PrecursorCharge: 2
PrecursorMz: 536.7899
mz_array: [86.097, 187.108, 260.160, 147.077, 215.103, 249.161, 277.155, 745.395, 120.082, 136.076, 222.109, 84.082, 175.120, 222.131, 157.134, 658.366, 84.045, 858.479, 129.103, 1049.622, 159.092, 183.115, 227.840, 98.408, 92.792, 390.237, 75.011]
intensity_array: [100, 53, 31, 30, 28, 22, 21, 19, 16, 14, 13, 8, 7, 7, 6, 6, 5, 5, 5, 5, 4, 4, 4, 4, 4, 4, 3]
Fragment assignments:
84.045	imm Q-NH3
86.097	imm L/I
175.120	y1
187.108	a2
215.103	b2
658.366	y6
745.395	y7
858.479	y8
Potential peptides: {"DVLSGGLQQR": "strong, 90%"}
PTMs: none
Theoretical neutral mass: 1071.5673 Da
Error: -1.9 ppm
Share of listed intensity explained: 52%
Backbone bonds with an ion: 4 of 9
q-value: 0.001
Species: Sordaria macrospora
Measured neutral mass: 1071.565 Da
Residues the ladder does not order: D1-V2, G5-Q9

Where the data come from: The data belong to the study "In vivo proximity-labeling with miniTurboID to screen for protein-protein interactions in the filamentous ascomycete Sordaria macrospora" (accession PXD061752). Sample from Sordaria macrospora. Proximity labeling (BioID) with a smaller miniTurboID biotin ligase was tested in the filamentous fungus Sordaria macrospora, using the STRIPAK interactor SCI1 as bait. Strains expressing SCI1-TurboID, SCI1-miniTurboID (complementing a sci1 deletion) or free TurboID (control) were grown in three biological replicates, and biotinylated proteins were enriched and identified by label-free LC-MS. Sample conditions: material: mycelium, biotin affinity-enriched proteins; medium: Biomalt maize medium. Proteins were digested with trypsin. Data acquired on Q Exactive HF. Multiply charged fragments may be listed at their singly charged m/z, since the data were charge-deconvoluted.